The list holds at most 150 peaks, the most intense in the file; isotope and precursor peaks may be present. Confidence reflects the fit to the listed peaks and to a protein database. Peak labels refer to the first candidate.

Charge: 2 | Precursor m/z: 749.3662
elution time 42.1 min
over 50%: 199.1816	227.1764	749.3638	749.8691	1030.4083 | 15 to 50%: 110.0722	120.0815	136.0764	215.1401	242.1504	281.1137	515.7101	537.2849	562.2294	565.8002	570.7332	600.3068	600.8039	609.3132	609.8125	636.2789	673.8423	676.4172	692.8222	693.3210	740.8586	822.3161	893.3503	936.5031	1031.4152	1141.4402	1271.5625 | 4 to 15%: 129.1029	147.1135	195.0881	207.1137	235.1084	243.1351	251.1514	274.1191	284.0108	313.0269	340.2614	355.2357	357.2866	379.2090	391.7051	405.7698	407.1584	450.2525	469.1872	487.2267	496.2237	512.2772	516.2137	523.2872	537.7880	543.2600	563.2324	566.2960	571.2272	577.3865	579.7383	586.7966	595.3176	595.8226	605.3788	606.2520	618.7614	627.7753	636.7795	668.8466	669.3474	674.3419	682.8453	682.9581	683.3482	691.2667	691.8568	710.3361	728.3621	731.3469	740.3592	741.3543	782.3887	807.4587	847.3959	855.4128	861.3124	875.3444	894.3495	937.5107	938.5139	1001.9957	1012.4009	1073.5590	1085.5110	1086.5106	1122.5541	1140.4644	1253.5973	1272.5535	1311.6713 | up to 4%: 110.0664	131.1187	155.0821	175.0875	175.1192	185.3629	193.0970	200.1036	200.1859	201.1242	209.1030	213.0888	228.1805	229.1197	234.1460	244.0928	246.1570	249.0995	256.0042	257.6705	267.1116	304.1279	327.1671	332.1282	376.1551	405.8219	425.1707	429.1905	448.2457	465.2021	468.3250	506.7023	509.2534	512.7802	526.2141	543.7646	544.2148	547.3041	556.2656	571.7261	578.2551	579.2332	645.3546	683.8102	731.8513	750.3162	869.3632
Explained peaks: 110.0722 [immonium H], 120.0815 [immonium F], 195.0881 [HG internal], 199.1816 [a2], 200.1859 [a2 M+1], 207.1137 [SF-CO internal], 209.1030 [HA internal], 227.1764 [b2], 228.1805 [b2 M+1], 235.1084 [SF internal], 242.1504 [LQ internal], 249.0995 [EH-H2O internal], 267.1116 [EH internal], 281.1137 [y2], 332.1282 [AME internal], 340.2614 [b3], 355.2357 [LLQ internal], 379.2090 [LQH internal], 407.1584 [y4-H2O], 425.1707 [y4], 429.1905 [HGSF internal], 468.3250 [b4], 469.1872 [HAME internal], 506.7023 [y9-H2O²⁺], 515.7101 [y9²⁺], 516.2137 [y9²⁺ M+1], 537.2849 [b9²⁺], 537.7880 [b9²⁺ M+1], 544.2148 [y5-H2O], 562.2294 [y5], 563.2324 [y5 M+1], 565.8002 [b10²⁺], 570.7332 [y10-H2O²⁺], 571.2272 [y10-NH3²⁺], 571.7261 [y10-NH3²⁺ M+1], 577.3865 [a5], 579.7383 [y10²⁺], 600.3068 [b11-H2O²⁺], 600.8039 [b11-H2O²⁺ M+1], 605.3788 [b5], 609.3132 [b11²⁺], 609.8125 [b11²⁺ M+1], 627.7753 [y11-NH3²⁺], 636.2789 [y11²⁺], 636.7795 [y11²⁺ M+1], 673.8423 [b12-H2O²⁺], 674.3419 [b12-H2O²⁺ M+1], 676.4172 [b6], 682.8453 [b12²⁺], 683.3482 [b12²⁺ M+1], 683.8102 [y12-H2O²⁺], 691.2667 [y6], 692.8222 [y12²⁺], 693.3210 [y12²⁺ M+1], 740.3592 [prec-H2O²⁺], 740.8586 [prec-NH3²⁺], 741.3543 [prec-NH3²⁺ M+1], 749.3638 [prec²⁺], 749.8691 [prec²⁺ M+1], 807.4587 [b7], 822.3161 [y7], 875.3444 [y8-H2O], 893.3503 [y8], 894.3495 [y8 M+1], 936.5031 [b8], 937.5107 [b8 M+1], 938.5139 [b8 M+2], 1012.4009 [y9-H2O], 1030.4083 [y9], 1031.4152 [y9 M+1], 1073.5590 [b9], 1140.4644 [y10-H2O], 1141.4402 [y10-NH3], 1271.5625 [y11]
Suggested sequence: LLLQHAMEHGSFD, very high
Elemental formula: C66H100N18O20S
Theoretical neutral mass: 1496.7082 Da
Explained intensity: 75%
Backbone bonds with an ion: 12 of 12
Species: Homo sapiens
Neutral mass: 1496.718 Da

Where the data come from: Species: Homo sapiens. The fragmentation method was HCD.